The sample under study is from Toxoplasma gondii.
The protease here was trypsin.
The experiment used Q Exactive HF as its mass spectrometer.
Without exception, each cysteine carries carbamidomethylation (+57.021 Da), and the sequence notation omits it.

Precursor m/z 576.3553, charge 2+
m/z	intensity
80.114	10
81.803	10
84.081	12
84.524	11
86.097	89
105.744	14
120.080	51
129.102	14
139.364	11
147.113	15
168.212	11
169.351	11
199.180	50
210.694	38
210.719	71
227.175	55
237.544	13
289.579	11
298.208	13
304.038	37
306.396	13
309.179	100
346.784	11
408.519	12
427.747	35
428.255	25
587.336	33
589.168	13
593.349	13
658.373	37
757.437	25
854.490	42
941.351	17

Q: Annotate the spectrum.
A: y1 147.113, y5 587.336, y6 658.373, y7 757.437, y8 854.490, y8^2 427.747, b2 227.175, b3 298.208, y1-H2O 129.102, a2 199.180, Imm-K-NH3 84.081, Imm-L/I 86.097

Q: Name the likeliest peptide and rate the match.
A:
1. LLAPVAPTLEK - secure

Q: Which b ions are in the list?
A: b2 and b3.

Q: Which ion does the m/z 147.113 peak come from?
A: You are looking at y1 at m/z 147.113, which corresponds to the last residue (K), charge 1+.

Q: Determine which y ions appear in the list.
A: y1, y5, y6, y7 and y8.

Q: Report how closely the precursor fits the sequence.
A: -0.1 ppm, based on a calculated m/z of 576.3554.